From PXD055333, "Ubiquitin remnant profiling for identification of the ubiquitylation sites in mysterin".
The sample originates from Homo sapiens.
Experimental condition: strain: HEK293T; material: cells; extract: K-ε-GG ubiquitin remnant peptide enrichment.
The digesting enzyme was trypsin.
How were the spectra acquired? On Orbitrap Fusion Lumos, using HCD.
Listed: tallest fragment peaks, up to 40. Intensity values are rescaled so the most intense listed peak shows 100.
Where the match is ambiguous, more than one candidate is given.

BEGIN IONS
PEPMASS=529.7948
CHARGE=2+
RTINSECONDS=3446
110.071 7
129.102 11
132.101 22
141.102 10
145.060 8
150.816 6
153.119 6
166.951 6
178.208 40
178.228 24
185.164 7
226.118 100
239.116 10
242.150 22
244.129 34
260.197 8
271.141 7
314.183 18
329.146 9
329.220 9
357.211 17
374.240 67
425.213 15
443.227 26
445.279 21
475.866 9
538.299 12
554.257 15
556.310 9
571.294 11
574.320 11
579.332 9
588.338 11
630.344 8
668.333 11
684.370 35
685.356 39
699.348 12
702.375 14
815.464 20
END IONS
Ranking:
  GSVLQEAK(+114.04)L: 0.99
Molecular formula: C45H79N13O16
Theoretical neutral mass: 1057.5768 Da
Precursor neutral mass: 1057.575 Da
Marked peaks: 132.101 (y1), 145.060 (b2), 226.118 (b3-18), 242.150 (int. LQ), 244.129 (b3), 314.183 (int. AK(+114.04)), 329.146 (int. QEA), 329.220 (a4), 357.211 (b4), 374.240 (y2), 425.213 (int. EAK(+114.04)-18), 443.227 (int. EAK(+114.04)), 445.279 (y3), 556.310 (y4-18), 574.320 (y4), 668.333 (b7-17), 684.370 (y5-18), 685.356 (b7), 702.375 (y5), 815.464 (y6)